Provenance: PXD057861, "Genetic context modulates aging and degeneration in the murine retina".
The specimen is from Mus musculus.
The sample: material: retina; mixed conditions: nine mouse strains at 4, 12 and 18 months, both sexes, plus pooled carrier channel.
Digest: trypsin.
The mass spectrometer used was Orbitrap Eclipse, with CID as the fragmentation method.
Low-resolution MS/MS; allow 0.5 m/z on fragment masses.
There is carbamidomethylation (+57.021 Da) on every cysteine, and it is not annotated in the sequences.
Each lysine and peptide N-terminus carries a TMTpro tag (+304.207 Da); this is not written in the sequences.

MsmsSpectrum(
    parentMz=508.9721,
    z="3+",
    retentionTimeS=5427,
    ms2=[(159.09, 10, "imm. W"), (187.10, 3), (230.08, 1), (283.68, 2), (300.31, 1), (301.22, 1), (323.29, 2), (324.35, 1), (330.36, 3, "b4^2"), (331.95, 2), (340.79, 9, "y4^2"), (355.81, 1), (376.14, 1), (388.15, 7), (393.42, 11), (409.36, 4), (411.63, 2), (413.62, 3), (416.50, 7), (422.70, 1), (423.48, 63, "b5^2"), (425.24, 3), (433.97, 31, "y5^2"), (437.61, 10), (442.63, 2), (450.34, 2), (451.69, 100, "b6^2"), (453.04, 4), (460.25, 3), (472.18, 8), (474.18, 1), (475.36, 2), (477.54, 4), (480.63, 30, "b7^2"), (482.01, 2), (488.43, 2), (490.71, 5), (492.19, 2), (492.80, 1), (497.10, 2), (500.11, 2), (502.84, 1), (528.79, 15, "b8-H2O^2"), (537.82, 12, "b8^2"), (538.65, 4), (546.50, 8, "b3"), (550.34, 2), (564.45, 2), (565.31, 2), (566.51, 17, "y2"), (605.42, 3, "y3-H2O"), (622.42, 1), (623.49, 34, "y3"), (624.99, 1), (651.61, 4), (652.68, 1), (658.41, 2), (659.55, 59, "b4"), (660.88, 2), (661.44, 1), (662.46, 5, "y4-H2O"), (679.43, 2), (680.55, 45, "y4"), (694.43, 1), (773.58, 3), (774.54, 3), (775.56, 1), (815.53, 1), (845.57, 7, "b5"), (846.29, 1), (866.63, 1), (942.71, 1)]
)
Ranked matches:
  GIALWGGDK	99%
Bond coverage: 6 of 8
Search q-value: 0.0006
Observed mass: 1523.894 Da
Residues the ladder does not order: G1-A3